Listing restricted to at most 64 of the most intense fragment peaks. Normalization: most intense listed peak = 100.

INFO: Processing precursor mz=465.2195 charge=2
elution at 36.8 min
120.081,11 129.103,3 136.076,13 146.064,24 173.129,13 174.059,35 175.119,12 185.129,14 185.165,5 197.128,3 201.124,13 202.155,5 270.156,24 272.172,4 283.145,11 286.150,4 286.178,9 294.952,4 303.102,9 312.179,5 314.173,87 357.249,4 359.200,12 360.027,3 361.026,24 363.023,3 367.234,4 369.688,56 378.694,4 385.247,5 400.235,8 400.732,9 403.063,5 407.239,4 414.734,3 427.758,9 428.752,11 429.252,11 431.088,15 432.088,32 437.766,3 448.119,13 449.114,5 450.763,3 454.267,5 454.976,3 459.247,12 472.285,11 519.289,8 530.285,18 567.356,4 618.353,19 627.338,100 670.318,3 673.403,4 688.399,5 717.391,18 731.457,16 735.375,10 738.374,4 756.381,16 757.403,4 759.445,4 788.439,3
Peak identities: 175.119 = y1 +R, 312.179 = y2 +H, 459.247 = y3 +F, 530.285 = y4 +A, 627.338 = y5 +P, 314.173 = y5++, 756.381 = y6 +E, 378.694 = y6++, 174.059 = b1 +(+42.01)-M, 303.102 = b2 +E, 738.374 = y6-H2O, 369.688 = y6-H2O++, 146.064 = a1, 120.081 = immonium F
Proposed peptide: (+42.01)-MEPAFHR, almost certain
PTMs: acetylation on the N-terminus
Molecular formula: C41H60N12O11S
Intensity explained: 48%
Backbone bonds with an ion: 6 of 6
Order not shown by the fragments: none

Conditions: Sampled organism(s): Homo sapiens. Ion dissociation was performed by HCD.